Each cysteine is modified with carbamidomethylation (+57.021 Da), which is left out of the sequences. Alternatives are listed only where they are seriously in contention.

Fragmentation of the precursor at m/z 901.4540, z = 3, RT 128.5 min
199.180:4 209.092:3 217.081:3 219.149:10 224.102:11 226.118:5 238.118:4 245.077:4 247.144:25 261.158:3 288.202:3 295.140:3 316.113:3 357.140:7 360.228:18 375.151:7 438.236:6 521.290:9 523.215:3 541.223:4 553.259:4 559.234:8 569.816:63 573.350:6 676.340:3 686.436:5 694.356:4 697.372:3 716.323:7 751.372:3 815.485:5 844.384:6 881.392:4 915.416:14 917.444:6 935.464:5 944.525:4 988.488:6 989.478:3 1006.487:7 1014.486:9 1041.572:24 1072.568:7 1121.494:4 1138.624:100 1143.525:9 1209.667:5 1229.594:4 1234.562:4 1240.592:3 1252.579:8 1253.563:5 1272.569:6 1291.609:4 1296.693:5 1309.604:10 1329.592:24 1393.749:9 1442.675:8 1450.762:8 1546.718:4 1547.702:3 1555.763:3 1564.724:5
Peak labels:
m/z 288.202: y2 +LR
m/z 573.350: y4 +WV
m/z 686.436: y5 +I
m/z 815.485: y6 +E
m/z 944.525: y7 +E
m/z 1041.572: y8 +P
m/z 521.290: y8 2+
m/z 1138.624: y9 +P
m/z 569.816: y9 2+
m/z 1209.667: y10 +A
m/z 1296.693: y11 +S
m/z 1393.749: y12 +P
m/z 697.372: y12 2+
m/z 1450.762: y13 +G
m/z 1072.568: y21 2+
m/z 375.151: b4
m/z 559.234: b6 +PS
m/z 881.392: b9 +PPQ
m/z 1252.579: b14
m/z 1309.604: b15 +G
m/z 1564.724: b18 +PSA
m/z 357.140: b4-H2O
m/z 541.223: b6-H2O
m/z 1121.494: b13-H2O
m/z 1234.562: b14-H2O
m/z 1546.718: b18-H2O
m/z 1547.702: b18-NH3
m/z 217.081: int. SE
m/z 226.118: int. PQ
Putative peptide: TGSEPSPPQGGGSLGPSAPPEEIWVLR
Est. probability: 99%
Mods: none; Calculated mass: 2701.3348 Da; Mass error: +2.0 ppm; Explained intensity: 58%; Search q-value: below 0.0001; Protein: Caskin-1 (Caskin1, Q6P9K8); Position in protein: 353-379; Taxon: Mus musculus; Order not shown by the fragments: T1-E4, P5-S6, P7-Q9, G10-L14, W24-V25, L26-R27

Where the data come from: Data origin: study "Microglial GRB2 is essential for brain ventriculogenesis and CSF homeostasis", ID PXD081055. The sample derives from Mus musculus. The sample: material: whole brain; genotype: microglia-specific Grb2 knockout (Cx3cr1-Cre Grb2 fl/fl); health: hydrocephalus. Cleavage enzyme: trypsin. Which instrument and fragmentation? Q Exactive Plus and HCD.